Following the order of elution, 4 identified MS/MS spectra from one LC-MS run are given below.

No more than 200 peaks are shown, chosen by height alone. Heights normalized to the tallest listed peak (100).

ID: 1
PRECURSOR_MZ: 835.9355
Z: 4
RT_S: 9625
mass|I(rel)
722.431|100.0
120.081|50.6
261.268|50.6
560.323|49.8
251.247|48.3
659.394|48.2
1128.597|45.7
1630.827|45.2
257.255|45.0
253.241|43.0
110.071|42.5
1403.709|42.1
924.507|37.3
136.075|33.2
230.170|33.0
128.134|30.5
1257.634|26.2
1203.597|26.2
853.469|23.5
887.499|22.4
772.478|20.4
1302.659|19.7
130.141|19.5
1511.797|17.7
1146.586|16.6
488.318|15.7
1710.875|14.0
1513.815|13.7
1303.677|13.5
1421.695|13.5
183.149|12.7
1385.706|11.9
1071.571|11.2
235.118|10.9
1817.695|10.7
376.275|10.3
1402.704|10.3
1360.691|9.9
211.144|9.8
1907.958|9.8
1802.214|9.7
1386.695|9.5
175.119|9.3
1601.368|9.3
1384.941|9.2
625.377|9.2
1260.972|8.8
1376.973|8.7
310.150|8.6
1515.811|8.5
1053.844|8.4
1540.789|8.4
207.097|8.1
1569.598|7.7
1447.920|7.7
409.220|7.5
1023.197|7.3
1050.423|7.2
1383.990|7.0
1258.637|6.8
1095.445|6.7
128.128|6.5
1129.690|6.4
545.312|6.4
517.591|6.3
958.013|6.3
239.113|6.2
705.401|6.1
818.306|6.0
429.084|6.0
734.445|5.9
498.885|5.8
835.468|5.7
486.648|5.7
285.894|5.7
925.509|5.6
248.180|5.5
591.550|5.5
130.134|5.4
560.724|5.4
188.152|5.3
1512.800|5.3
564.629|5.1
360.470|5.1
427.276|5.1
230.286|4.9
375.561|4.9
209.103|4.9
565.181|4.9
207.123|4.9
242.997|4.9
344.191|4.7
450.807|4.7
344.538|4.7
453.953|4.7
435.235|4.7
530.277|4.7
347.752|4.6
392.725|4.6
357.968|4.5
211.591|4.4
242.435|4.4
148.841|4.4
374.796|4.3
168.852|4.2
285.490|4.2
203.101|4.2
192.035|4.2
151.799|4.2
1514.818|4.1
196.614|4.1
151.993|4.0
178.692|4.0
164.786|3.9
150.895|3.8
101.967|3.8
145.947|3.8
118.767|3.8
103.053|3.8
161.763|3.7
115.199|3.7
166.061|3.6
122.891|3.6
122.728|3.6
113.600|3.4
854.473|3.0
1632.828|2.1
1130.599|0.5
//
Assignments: 175.119 -> y1 +R | 488.318 -> y4 +SII | 625.377 -> y5 +H | 722.431 -> y6 +P | 853.469 -> y7 +M | 924.507 -> y8 +A | 1071.571 -> y9 +F | 1128.597 -> y10 +G | 1257.634 -> y11 +E | 1630.827 -> y14 +PIY | 560.323 -> b4 | 659.394 -> b5 +V | 772.478 -> b6 +L | 887.499 -> b7 +D | 1146.586 -> b10 +SGD | 1203.597 -> b11 +G | 1302.659 -> b12 +V | 1403.709 -> b13 +T | 1540.789 -> b14 +H | 1710.875 -> b16 +AV | 705.401 -> y6-NH3 | 1402.704 -> y12-H2O | 1385.706 -> b13-H2O | 183.149 -> int(PI-CO) | 207.123 -> int(PH-CO) | 209.103 -> int(HA) | 211.144 -> int(PI) | 235.118 -> int(PH) | 239.113 -> int(TH) | 310.150 -> int(THA) | 409.220 -> int(VTHA) | 435.235 -> int(PHSI) | 110.071 -> imm. H | 120.081 -> imm. F | 136.075 -> imm. Y | 230.170 -> intact tag | 128.128 -> reporter ion | 128.134 -> reporter ion | 130.134 -> reporter ion | 130.141 -> reporter ion | 854.473 -> y7 M+1 | 925.509 -> y8 M+1 | 1258.637 -> y11 M+1
Assignment: [+229.1629]-TTGAVLDSGDGVTHAVPIYEGFAMPHSIIR
P(correct): 99%
Explained intensity: 58%
Order taken from the database: T1-A4, S8-D10, A15-V16, P17-Y19, S27-I29

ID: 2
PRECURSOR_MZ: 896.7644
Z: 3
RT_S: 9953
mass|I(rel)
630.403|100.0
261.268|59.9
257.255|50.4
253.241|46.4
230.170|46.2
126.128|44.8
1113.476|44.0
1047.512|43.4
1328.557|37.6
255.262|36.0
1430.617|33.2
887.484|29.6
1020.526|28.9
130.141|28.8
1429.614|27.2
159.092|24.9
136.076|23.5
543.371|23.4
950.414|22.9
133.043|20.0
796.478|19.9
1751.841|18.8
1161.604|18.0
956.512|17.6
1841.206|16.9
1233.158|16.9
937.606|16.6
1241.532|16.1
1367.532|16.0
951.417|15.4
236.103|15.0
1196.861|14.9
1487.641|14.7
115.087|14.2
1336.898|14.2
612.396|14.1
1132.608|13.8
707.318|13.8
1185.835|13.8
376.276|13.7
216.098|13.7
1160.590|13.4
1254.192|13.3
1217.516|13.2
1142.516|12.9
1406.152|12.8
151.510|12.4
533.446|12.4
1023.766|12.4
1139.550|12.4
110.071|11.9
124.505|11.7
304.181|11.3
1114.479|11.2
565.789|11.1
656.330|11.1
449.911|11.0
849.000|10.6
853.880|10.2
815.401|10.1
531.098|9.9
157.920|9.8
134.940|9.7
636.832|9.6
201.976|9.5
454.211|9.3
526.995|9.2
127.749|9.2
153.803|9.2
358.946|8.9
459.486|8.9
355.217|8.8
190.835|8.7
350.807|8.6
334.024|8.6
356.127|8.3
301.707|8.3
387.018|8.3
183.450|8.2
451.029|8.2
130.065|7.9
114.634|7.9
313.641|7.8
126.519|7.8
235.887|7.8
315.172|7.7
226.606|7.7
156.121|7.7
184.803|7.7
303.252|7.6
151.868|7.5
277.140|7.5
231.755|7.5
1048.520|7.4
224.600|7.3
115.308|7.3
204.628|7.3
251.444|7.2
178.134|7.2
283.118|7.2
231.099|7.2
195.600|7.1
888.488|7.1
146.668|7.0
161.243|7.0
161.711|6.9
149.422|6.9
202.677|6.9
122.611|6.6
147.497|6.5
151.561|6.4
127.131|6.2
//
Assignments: 707.318 -> y6 | 950.414 -> y8 +GW | 1113.476 -> y9 +Y | 1241.532 -> y10 +Q | 1328.557 -> y11 +S | 1429.614 -> y12 +T | 543.371 -> b3 +[+229.1629]-LVT | 630.403 -> b4 +S | 887.484 -> b6 +PC[+57.0215] | 1047.512 -> b7 +C[+57.0215] | 1160.590 -> b8 +I | 612.396 -> b4-H2O | 1132.608 -> a8 | 133.043 -> imm. C(cam) | 136.076 -> imm. Y | 159.092 -> imm. W | 230.170 -> intact tag | 126.128 -> reporter ion | 127.131 -> reporter ion | 130.141 -> reporter ion | 888.488 -> b6 M+1 | 951.417 -> y8 M+1 | 1048.520 -> b7 M+1 | 1114.479 -> y9 M+1 | 1161.604 -> b8 M+1 | 1430.617 -> y12 M+1
Assignment: [+229.1629]-LVTSPC[+57.0215]C[+57.0215]IVTSQYGWSANMER
P(correct): 99%
Explained intensity: 40%
Order taken from the database: L1-T3, P5-C6, G14-W15, S16-R21

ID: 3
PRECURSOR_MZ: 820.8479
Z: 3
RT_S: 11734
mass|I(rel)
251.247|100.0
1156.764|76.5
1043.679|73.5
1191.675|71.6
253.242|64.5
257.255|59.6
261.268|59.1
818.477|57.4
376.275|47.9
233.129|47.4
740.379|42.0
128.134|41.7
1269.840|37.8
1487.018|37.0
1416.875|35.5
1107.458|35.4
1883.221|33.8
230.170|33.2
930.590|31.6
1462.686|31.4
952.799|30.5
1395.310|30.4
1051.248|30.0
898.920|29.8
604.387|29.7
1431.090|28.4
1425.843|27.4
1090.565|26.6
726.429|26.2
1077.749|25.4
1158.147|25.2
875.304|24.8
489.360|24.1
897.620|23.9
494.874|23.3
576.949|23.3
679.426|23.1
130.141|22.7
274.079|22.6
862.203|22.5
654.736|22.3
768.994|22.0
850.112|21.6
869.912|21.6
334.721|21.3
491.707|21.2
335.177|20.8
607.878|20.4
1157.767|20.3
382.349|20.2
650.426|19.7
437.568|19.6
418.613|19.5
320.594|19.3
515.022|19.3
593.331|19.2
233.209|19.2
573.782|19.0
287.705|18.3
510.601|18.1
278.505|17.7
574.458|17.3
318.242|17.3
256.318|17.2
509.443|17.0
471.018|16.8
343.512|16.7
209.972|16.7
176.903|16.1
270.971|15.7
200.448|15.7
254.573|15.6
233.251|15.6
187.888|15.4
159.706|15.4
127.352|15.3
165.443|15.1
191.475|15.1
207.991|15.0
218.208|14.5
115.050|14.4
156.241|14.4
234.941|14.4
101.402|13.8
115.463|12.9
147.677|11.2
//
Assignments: 376.275 -> y1 +K[+229.1629] | 489.360 -> y2 +L | 604.387 -> y3 +D | 818.477 -> y5 +DV | 1191.675 -> y8 +PYL | 930.590 -> b4 | 1043.679 -> b5 +L | 1156.764 -> b6 +I | 1269.840 -> b7 +L | 230.170 -> intact tag | 128.134 -> reporter ion | 130.141 -> reporter ion | 1157.767 -> b6 M+1
Assignment: [+229.1629]-IK[+229.1629]ETLILPYLDVDLK[+229.1629]
P(correct): 99%
Explained intensity: 24%
Order taken from the database: I1-T4, P8-L10, D11-V12

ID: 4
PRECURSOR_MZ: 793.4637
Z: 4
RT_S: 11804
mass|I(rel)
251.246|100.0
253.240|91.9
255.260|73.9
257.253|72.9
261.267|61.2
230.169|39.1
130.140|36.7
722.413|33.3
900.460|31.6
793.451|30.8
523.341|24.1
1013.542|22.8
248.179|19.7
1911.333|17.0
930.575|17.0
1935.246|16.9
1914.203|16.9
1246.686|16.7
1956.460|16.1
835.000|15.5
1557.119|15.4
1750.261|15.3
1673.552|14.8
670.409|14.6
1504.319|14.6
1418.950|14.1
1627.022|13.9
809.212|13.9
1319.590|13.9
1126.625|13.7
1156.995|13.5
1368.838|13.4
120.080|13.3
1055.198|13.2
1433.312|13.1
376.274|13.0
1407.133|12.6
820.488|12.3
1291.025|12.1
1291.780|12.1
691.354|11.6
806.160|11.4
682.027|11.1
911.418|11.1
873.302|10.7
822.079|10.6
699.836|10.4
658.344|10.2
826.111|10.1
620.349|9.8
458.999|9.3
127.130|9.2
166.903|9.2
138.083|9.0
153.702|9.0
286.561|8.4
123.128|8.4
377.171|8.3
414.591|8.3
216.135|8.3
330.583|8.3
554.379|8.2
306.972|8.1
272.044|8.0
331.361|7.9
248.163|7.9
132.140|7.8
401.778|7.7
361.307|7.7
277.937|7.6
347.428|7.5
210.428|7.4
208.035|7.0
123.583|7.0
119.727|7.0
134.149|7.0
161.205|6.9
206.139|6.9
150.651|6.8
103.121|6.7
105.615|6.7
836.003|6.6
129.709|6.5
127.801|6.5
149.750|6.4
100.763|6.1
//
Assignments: 376.274 -> y1 +K[+229.1629] | 523.341 -> y2 +F | 670.409 -> y3 +F | 900.460 -> y5 +DD | 1013.542 -> y6 +L | 1126.625 -> y7 +L | 691.354 -> b4 | 120.080 -> imm. F | 230.169 -> intact tag | 127.130 -> reporter ion | 130.140 -> reporter ion
Assignment: [+229.1629]-QAFDK[+229.1629]K[+229.1629]PDLSNLLLDDFFK[+229.1629]
P(correct): 90%
Explained intensity: 16%
Order taken from the database: Q1-D4, K5-L12

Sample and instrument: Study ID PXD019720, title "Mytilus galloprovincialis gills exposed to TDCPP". The sample derives from Mytilus galloprovincialis. Sample conditions: run type: fraction series; material: gills; mixed conditions: control, solvent control (acetone) and TDCPP 10 µg/L at 7 and 28 days; extract: high pH reversed-phase peptide fraction; fraction: fraction 7. The digestion used trypsin. The instrument was LTQ Orbitrap Elite.